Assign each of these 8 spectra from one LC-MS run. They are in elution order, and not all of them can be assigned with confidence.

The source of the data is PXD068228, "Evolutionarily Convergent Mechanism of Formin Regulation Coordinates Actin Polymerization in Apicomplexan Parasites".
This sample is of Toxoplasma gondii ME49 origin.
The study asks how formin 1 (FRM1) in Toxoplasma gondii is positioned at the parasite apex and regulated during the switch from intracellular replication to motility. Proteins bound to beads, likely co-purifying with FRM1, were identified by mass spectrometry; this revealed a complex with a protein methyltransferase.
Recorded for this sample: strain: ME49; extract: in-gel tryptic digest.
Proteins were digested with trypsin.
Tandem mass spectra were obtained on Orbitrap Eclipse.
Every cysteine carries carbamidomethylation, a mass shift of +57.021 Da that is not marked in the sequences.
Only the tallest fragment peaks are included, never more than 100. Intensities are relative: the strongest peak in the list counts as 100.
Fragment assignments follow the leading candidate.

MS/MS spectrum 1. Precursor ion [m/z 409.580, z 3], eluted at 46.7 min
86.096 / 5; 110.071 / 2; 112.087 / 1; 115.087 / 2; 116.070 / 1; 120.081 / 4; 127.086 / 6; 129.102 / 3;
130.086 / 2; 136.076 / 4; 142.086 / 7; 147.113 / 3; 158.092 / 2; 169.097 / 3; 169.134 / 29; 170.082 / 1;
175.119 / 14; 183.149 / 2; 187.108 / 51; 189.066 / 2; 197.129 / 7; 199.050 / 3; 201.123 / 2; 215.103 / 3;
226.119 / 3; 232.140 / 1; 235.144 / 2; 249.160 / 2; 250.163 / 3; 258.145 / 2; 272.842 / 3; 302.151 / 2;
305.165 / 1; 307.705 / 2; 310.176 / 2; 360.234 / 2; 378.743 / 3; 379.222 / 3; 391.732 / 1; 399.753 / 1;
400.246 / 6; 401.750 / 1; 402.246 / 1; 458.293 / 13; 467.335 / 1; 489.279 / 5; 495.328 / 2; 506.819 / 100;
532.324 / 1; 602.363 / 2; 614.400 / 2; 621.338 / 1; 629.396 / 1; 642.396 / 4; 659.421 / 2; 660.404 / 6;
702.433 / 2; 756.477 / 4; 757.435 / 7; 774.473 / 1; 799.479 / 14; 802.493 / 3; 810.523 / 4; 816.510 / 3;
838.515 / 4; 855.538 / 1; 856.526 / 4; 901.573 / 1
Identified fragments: 506.819 -> y8²⁺; 187.108 -> a2; 169.134 -> internal VP-CO; 799.479 -> y6-NH3; 175.119 -> y1; 458.293 -> y7²⁺; 197.129 -> internal VP; 400.246 -> y6-NH3²⁺; 642.396 -> internal PQK[Trimethyl]VF; 120.081 -> Imm-F; 215.103 -> b2; 816.510 -> y6; 226.119 -> internal PQ; 702.433 -> y5-NH3; 158.092 -> y1-NH3; 495.328 -> internal VPQK[Trimethyl]; 360.234 -> y5²⁺; 112.087 -> Imm-R-NH3; 305.165 -> y2-NH3
Shortlist:
  DVPVPQK[Trimethyl]VFR (75%)

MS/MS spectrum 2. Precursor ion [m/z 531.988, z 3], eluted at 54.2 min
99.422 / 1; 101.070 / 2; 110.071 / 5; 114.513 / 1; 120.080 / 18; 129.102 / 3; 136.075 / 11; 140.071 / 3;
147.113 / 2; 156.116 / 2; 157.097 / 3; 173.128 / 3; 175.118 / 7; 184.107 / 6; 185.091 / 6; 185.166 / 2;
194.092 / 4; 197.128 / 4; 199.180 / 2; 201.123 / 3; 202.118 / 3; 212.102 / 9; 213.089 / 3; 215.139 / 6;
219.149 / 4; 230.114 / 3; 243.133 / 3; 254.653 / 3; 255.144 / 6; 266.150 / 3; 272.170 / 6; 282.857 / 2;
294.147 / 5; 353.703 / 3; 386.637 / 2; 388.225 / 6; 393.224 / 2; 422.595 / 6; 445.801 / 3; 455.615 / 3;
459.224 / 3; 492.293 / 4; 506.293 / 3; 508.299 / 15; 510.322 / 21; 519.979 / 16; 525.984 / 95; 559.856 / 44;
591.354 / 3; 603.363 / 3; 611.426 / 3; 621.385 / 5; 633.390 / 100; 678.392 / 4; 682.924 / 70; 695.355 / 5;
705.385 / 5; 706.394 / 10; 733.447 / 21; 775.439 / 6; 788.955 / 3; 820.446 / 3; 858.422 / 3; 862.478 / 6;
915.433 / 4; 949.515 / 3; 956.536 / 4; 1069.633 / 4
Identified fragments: 633.390 -> y10²⁺; 525.984 -> parent-H2O³⁺; 682.924 -> y11²⁺; 559.856 -> y9²⁺; 733.447 -> y12²⁺; 510.322 -> y8²⁺; 120.080 -> Imm-F; 508.299 -> y4; 212.102 -> b2-H2O; 175.118 -> y1; 422.595 -> y10³⁺; 272.170 -> y2; 255.144 -> y2-NH3; 621.385 -> y5; 110.071 -> Imm-H; 956.536 -> b8-NH3; 1069.633 -> b9-NH3; 197.128 -> internal VP; 254.653 -> y4²⁺; 459.224 -> b4-NH3; 202.118 -> a2; 230.114 -> b2; 201.123 -> internal TV; 445.801 -> y7²⁺; 173.128 -> internal TV-CO; 213.089 -> b2-NH3; 101.070 -> a1
Shortlist:
  QTVFVEK[Trimethyl]VIHVPR (90%)

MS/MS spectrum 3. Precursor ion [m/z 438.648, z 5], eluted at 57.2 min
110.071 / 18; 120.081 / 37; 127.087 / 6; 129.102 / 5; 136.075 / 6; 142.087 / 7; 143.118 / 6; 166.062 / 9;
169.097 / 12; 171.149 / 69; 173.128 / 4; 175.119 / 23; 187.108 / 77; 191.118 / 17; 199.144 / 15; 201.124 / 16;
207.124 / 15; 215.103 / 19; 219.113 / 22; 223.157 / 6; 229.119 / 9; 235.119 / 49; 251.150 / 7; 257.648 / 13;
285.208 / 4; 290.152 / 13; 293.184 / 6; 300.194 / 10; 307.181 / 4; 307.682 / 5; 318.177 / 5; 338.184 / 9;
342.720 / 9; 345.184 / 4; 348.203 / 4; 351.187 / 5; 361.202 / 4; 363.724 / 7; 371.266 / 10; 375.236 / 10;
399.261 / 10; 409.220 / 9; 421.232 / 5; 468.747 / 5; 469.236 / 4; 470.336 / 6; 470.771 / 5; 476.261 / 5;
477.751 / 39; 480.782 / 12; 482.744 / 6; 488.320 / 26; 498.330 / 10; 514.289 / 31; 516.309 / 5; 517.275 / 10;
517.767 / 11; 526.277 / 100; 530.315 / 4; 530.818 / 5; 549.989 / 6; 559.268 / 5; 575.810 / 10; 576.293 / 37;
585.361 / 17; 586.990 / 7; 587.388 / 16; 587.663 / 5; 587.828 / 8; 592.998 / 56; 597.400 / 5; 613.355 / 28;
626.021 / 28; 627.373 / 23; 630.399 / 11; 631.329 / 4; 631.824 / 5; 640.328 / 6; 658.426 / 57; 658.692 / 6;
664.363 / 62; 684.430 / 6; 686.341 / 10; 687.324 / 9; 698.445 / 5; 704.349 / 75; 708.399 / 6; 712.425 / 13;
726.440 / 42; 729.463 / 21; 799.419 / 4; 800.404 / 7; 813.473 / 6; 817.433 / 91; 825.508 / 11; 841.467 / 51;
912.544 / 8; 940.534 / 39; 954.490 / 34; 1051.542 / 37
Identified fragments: 526.277 -> y8²⁺; 817.433 -> y6; 187.108 -> internal VD-CO; 704.349 -> y5; 171.149 -> a2; 664.363 -> y16³⁺; 592.998 -> y14³⁺; 235.119 -> internal PH; 477.751 -> y7²⁺; 576.293 -> y4; 1051.542 -> y8; 954.490 -> y7; 514.289 -> internal DVEK[Trimethyl]; 626.021 -> y15³⁺; 175.119 -> y1; 215.103 -> internal VD; 110.071 -> Imm-H; 201.124 -> internal VE-CO; 207.124 -> internal PH-CO; 199.144 -> b2; 712.425 -> b6; 517.767 -> y8-NH3²⁺; 575.810 -> y9²⁺; 686.341 -> y5-H2O; 300.194 -> internal EK[Trimethyl]; 517.275 -> y8-H2O²⁺; 399.261 -> internal VEK[Trimethyl]; 498.330 -> internal VEK[Trimethyl]V; 687.324 -> y5-NH3; 409.220 -> y6²⁺; 338.184 -> y2; 229.119 -> internal VE; 251.150 -> internal HI; 800.404 -> y6-NH3; 684.430 -> a6; 136.075 -> Imm-Y; 223.157 -> internal HI-CO; 549.989 -> y13³⁺; 640.328 -> y10²⁺; 476.261 -> internal PHIQ; 468.747 -> y7-H2O²⁺; 559.268 -> y4-NH3; 631.824 -> y10-NH3²⁺; 351.187 -> y8³⁺; 799.419 -> y6-H2O; 348.203 -> b6-NH3²⁺; 631.329 -> y10-H2O²⁺; 469.236 -> y7-NH3²⁺
Shortlist:
  VVDVEK[Trimethyl]VVEVPHIQHTYR (85%)

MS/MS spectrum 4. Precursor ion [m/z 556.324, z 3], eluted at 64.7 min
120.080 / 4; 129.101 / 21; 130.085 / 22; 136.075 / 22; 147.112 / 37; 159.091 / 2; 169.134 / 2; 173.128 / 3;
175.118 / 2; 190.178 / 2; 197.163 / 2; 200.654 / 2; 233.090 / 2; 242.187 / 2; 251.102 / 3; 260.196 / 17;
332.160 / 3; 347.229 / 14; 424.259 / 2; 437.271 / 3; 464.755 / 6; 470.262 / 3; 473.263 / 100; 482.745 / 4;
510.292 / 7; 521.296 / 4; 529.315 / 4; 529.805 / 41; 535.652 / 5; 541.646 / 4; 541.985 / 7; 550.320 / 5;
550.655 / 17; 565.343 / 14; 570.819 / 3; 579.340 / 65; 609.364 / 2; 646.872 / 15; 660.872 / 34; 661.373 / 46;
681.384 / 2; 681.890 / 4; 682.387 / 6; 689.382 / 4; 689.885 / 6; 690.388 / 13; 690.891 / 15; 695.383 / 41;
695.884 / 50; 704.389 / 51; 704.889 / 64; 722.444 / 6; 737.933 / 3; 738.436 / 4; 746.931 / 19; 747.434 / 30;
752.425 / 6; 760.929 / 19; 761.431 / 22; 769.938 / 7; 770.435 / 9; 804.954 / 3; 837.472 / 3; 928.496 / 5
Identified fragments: 473.263 -> b8²⁺; 579.340 -> b10²⁺; 704.889 -> b12²⁺ iso1; 704.389 -> b12²⁺; 695.884 -> b12-H2O²⁺ iso1; 661.373 -> b11²⁺ iso1; 529.805 -> b9²⁺; 695.383 -> b12-H2O²⁺; 147.112 -> y1; 660.872 -> b11²⁺; 747.434 -> y13-H2O²⁺ iso1; 136.075 -> Imm-Y; 761.431 -> b13²⁺ iso1; 130.085 -> y1-NH3; 129.101 -> y1-H2O; 746.931 -> y13-H2O²⁺; 760.929 -> b13²⁺; 260.196 -> y2; 347.229 -> y3; 510.292 -> y4; 464.755 -> b8-NH3²⁺; 722.444 -> y6; 550.320 -> parent-H2O³⁺; 928.496 -> b8-NH3; 521.296 -> b9-NH3²⁺; 837.472 -> y7; 251.102 -> internal YS; 609.364 -> y5; 242.187 -> y2-H2O
Shortlist:
  RK[Trimethyl]TVTAMDIVYSLK (75%)

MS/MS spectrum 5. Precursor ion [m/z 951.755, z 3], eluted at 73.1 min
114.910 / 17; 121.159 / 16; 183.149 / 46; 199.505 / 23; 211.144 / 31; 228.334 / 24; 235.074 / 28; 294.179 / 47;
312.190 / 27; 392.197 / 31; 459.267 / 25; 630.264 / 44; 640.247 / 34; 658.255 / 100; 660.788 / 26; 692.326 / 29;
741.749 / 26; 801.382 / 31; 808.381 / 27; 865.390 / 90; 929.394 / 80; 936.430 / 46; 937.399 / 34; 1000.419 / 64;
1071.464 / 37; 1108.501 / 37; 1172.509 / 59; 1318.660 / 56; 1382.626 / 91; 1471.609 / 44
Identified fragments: 658.255 -> b5; 929.394 -> y9; 1000.419 -> y10; 1172.509 -> y12; 294.179 -> internal PLT-H2O; 183.149 -> internal PL-CO; 630.264 -> a5; 1471.609 -> b14; 1071.464 -> y11; 640.247 -> b5-H2O; 392.197 -> y4; 211.144 -> internal PL; 235.074 -> b2; 312.190 -> internal PLT
Shortlist:
  M[Oxidation]SPYYPAEETGASAPLTAAGSMVM[Dioxidation]GGMK (20%)
  M[Oxidation]SPYYPAEETGASAPLTAAGSM[Dioxidation]VMGGMK (20%)
Same sequence; the site is what is uncertain.

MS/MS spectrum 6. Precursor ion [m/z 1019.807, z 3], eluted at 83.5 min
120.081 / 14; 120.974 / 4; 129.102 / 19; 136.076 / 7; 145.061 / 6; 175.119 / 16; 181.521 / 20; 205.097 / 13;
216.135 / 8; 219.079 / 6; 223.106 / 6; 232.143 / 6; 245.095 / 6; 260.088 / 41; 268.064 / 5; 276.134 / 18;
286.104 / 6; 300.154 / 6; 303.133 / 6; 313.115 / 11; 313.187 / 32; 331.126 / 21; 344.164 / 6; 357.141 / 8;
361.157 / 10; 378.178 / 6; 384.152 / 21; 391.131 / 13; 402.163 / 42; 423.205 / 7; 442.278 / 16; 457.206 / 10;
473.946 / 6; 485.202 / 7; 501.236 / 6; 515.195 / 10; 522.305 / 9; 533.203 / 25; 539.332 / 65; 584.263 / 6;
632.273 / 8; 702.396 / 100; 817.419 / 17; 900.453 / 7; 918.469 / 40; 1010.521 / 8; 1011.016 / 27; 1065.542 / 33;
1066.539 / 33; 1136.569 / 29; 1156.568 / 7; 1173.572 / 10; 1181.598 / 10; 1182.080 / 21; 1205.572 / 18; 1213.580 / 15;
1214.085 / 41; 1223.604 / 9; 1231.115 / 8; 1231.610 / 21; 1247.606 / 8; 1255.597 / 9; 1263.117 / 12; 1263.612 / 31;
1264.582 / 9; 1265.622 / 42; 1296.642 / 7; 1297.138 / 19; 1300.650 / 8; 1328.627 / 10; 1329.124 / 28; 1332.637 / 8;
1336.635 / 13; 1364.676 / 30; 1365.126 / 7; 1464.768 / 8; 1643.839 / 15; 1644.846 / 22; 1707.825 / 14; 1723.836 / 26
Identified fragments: 702.396 -> y6; 539.332 -> y5; 402.163 -> b5; 1265.622 -> y11; 260.088 -> b3; 1214.085 -> y21²⁺ iso1; 918.469 -> y8; 1065.542 -> y9; 1066.539 -> y19-NH3²⁺; 313.187 -> internal PSK; 1263.612 -> y22²⁺ iso1; 1364.676 -> y12; 1136.569 -> y10; 1329.124 -> y23²⁺ iso1; 533.203 -> b6; 1644.846 -> y15-CH4SO iso1; 331.126 -> b4; 384.152 -> b5-H2O; 1231.610 -> y22-CH4SO²⁺ iso1; 817.419 -> y7; 442.278 -> y4; 175.119 -> y1; 1213.580 -> y21²⁺; 1643.839 -> y15-CH4SO; 120.081 -> Imm-F; 1707.825 -> y15; 1263.117 -> y22²⁺; 313.115 -> b4-H2O; 515.195 -> b6-H2O; 1328.627 -> y23²⁺; 522.305 -> y5-NH3; 1231.115 -> y22-CH4SO²⁺; 216.135 -> internal SK; 632.273 -> b7; 1247.606 -> y11-H2O; 1010.521 -> y18²⁺; 1156.568 -> y20²⁺; 136.076 -> Imm-Y; 900.453 -> y8-H2O; 344.164 -> internal PM[Oxidation]V; 303.133 -> a4; 232.143 -> y2; 145.061 -> b2; 245.095 -> internal PM[Oxidation]; 300.154 -> internal VEA
Shortlist:
  SGDAAMVNM[Dioxidation]EPSKPM[Oxidation]VVEAFTDYPPLGR (85%)

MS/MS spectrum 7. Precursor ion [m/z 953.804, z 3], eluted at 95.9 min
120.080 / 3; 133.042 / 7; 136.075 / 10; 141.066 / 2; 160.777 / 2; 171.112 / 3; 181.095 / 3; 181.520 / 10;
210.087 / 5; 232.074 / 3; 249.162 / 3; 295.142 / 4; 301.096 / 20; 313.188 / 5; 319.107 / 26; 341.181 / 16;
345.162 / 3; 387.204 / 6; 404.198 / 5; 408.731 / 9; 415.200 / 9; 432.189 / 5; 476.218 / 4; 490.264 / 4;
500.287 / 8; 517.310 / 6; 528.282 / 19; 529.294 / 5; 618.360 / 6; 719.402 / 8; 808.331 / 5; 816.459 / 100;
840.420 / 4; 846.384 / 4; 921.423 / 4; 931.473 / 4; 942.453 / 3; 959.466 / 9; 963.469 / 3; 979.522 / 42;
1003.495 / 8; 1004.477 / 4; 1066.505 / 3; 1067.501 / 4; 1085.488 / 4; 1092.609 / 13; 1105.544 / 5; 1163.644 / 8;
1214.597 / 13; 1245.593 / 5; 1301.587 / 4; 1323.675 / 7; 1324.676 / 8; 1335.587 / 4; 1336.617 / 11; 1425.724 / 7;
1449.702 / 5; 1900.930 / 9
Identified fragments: 816.459 -> y8; 979.522 -> y9; 319.107 -> b3; 301.096 -> b3-H2O; 528.282 -> internal PGPYL; 1214.597 -> y22²⁺; 1092.609 -> y10; 136.075 -> Imm-Y; 1900.930 -> y17; 415.200 -> internal PGPY; 959.466 -> b9; 408.731 -> y8²⁺; 1324.676 -> y12 iso1; 500.287 -> y5-NH3; 1163.644 -> y11; 719.402 -> y7; 1323.675 -> y12; 133.042 -> Imm-C(cam); 618.360 -> y6; 517.310 -> y5; 404.198 -> a4; 432.189 -> b4; 490.264 -> y9²⁺; 846.384 -> b8; 931.473 -> a9; 942.453 -> y17-NH3²⁺; 345.162 -> internal CAL; 232.074 -> internal CA; 141.066 -> b2-H2O
Shortlist:
  GTCIPGPYLPTDYTCALYPTTGVVSR (90%)

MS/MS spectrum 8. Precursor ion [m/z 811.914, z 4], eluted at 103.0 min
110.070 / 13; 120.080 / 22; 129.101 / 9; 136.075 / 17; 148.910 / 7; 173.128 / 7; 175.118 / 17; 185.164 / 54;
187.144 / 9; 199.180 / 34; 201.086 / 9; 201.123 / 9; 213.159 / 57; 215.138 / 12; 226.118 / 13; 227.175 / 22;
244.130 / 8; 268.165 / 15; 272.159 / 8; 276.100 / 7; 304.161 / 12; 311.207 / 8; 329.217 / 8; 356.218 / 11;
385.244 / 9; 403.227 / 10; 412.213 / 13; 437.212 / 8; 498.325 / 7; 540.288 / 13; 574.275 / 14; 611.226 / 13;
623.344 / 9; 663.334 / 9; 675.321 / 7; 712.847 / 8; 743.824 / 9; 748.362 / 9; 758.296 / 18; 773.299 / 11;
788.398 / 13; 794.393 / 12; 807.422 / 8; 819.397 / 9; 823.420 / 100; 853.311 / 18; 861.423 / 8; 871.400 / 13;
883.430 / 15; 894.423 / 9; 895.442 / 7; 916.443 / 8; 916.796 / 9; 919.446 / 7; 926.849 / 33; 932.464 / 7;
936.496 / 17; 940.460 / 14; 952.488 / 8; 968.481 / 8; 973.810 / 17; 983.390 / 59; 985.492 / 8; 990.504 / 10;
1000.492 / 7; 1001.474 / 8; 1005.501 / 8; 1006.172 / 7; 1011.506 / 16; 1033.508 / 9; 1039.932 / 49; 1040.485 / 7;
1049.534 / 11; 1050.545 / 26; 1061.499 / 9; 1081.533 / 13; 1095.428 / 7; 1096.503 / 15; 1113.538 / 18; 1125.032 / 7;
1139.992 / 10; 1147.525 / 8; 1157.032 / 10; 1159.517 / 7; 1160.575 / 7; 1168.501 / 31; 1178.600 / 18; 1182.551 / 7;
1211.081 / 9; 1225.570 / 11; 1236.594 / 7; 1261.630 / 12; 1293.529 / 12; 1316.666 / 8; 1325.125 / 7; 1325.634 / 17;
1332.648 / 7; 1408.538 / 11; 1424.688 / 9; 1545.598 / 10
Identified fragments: 823.420 -> y6; 213.159 -> b2; 185.164 -> a2; 1050.545 -> y8; 1178.600 -> y9; 1113.538 -> y19²⁺; 1325.634 -> y10; 973.810 -> y26³⁺; 175.118 -> y1; 136.075 -> Imm-Y; 936.496 -> y7; 1011.506 -> y27³⁺; 883.430 -> y23³⁺; 412.213 -> y6²⁺; 540.288 -> y4; 110.070 -> Imm-H; 1081.533 -> y19-CH4SO²⁺; 794.393 -> y12²⁺; 304.161 -> y2; 403.227 -> y3; 385.244 -> internal LTAV; 894.423 -> y14²⁺; 1424.688 -> y11; 663.334 -> y10²⁺; 1033.508 -> y8-NH3; 916.443 -> y24³⁺; 807.422 -> parent-H2O⁴⁺; 272.159 -> internal TAV; 712.847 -> y11²⁺; 1160.575 -> y9-H2O; 498.325 -> b5
Shortlist:
  VLLTAVIDGHGGPQVAEYVM[Oxidation]QNLPWHVER (99%)